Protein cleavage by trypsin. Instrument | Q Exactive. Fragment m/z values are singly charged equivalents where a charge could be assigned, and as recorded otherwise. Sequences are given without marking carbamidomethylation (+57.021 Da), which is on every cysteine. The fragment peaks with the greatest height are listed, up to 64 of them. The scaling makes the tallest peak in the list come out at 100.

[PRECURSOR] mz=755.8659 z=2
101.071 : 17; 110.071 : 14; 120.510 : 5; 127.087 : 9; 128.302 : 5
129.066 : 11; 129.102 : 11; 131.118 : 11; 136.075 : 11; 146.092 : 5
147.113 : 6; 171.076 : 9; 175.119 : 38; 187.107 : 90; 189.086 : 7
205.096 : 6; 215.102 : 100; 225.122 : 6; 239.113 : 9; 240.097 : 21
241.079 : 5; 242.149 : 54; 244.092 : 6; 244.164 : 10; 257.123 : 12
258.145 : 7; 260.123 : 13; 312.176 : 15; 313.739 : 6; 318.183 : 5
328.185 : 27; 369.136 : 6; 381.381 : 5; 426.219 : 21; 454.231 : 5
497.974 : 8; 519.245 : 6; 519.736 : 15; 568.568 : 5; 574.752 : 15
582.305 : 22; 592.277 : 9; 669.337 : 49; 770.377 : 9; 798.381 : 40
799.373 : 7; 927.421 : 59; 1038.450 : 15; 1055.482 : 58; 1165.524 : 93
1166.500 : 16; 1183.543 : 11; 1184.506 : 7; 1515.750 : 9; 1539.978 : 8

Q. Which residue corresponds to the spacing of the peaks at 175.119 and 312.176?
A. Measured gap 137.057 versus residue mass 137.059: a match to histidine (H).

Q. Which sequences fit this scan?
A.
* DVIQQEESGVNHR [99%]

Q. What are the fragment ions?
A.
ion	m/z
immonium Q	101.07
immonium H	110.07
y1	175.12
a2	187.11
b2	215.10
internal-IQ	242.15
internal-QQ	257.12
y2	312.18
b3	328.19
y3	426.22
y9-H2O++	519.25
y9-NH3++	519.74
y5	582.31
y10++	592.28
y6	669.34
y7	798.38
y8	927.42
y9-NH3	1038.45
y9	1055.48
y10-H2O	1165.52
y10-NH3	1166.50
y10	1183.54